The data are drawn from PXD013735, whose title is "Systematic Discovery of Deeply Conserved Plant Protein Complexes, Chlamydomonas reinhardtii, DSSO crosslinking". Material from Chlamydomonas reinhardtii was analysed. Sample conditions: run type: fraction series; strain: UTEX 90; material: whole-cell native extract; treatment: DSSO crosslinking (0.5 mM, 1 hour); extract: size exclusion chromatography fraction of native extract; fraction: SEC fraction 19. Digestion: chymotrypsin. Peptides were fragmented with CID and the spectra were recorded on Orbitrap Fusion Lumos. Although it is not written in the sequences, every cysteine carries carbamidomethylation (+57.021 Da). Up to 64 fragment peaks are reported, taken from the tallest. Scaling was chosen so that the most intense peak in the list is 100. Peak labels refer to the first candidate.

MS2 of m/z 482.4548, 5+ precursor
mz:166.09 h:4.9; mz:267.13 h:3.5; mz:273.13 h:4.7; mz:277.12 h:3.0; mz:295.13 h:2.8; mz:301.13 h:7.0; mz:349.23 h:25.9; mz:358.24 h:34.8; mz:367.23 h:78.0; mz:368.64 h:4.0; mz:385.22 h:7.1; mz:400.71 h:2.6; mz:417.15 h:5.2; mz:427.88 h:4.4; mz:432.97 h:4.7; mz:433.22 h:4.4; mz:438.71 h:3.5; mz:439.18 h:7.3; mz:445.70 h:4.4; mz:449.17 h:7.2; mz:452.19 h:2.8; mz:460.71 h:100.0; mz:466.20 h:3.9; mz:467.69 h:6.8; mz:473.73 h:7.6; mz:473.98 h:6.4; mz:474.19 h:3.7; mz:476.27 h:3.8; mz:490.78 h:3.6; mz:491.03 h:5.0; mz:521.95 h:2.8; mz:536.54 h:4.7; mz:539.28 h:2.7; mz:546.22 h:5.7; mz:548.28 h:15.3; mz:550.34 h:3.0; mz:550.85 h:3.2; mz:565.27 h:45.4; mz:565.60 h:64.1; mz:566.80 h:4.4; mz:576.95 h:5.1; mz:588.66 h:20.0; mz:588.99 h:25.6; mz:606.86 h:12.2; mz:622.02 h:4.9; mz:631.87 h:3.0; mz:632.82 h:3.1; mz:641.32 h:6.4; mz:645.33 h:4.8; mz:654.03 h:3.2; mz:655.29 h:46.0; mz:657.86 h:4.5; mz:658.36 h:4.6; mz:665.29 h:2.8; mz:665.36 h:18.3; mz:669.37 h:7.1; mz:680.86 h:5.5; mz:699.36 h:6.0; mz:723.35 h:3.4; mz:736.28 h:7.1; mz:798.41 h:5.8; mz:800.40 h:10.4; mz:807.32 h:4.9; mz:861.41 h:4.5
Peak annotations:
- 358.24: y6++
- 550.34: y9++ +IRD
- 367.23: y9+++
- 476.27: y12+++ +PDD
- 521.95: y13+++ +H
- 588.66: y15+++ +SL
- 654.03: y17+++ +PV
- 449.17: b4+
- 546.22: b5+ +P
- 655.29: b12++
- 565.27: b15+++ +IRD
- 349.23: y6-H2O++
- 385.22: internal DIR
- 550.85: y9++ iso1
- 565.60: b15+++ iso1
- 588.99: y15+++ iso1
First choice: TM[Oxidation]EAPVSLHPDDIRDEKVKVL
Confidence: 90%
Formula: C104H174N28O35S; Error: -1.7 ppm; Bonds covered: 7 of 20; Protein match: glucose-6-phosphate dehydrogenase (NADP(+)) (CHLRE_17g725550v5, A0A2K3CQK6); Position in protein: 224-244; Protein's organism: Chlamydomonas reinhardtii; Measured neutral mass: 2407.238 Da; Residues the ladder does not order: T1-A4, S7-L8, P10-D12, I13-D15, E16-L21